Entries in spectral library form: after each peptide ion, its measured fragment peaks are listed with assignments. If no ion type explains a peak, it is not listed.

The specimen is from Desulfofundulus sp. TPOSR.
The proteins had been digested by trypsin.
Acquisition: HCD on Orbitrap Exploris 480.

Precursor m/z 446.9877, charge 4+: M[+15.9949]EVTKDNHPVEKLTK
<p m="104.053" h="378"/> = M immonium
<p m="110.072" h="246"/> = H immonium
<p m="129.103" h="1000"/> = y1-H2O
<p m="130.087" h="243"/> = y1-NH3
<p m="147.113" h="393"/> = y1
<p m="248.161" h="146"/> = y2
<p m="361.247" h="144"/> = y3
<p m="398.752" h="103"/> = y7-H2O²⁺
<p m="407.758" h="605"/> = y7²⁺
<p m="430.987" h="759"/> = precursor-CH4SO⁴⁺
<p m="431.238" h="753"/> = precursor-CH4SO⁴⁺ iso1
<p m="470.599" h="141"/> = y12³⁺
<p m="489.342" h="365"/> = y4
<p m="590.824" h="181"/> = y10²⁺
<p m="618.386" h="245"/> = y5
<p m="705.390" h="102"/> = y12²⁺
<p m="717.455" h="100"/> = y6
<p m="814.508" h="208"/> = y7
Match confidence: confident